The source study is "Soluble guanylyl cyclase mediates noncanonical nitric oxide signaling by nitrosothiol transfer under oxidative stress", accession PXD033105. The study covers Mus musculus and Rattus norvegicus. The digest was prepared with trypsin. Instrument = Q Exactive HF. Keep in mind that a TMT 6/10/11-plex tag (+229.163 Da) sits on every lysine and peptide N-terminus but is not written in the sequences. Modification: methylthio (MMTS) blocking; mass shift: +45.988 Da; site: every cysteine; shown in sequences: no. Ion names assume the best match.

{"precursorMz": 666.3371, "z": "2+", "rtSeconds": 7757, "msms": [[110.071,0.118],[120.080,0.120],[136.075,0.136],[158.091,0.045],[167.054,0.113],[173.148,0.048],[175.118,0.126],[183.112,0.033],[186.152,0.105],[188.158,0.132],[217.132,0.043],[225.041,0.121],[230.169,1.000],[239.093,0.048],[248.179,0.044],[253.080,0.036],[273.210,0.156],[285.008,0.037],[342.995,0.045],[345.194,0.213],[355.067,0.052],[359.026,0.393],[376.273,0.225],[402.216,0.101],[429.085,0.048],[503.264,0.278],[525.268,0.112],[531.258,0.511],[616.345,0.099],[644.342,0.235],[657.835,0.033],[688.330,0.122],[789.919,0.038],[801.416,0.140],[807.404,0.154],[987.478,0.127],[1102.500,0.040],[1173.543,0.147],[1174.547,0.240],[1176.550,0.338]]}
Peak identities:
ion	m/z
y1	376.273
y2	525.268
y3	688.330
y4	801.416
y6	987.478
b1	345.194
b2	402.216
b3	531.258
b4	644.342
b5	807.404
a3	503.264
a4	616.345
imm(Y)	136.075
tag ion	230.169
First choice: DGELYCK
How sure: likely, 70%
Runners-up: DGEIYCK (long shot, 30%)
These differ only by I and L, which have the same mass.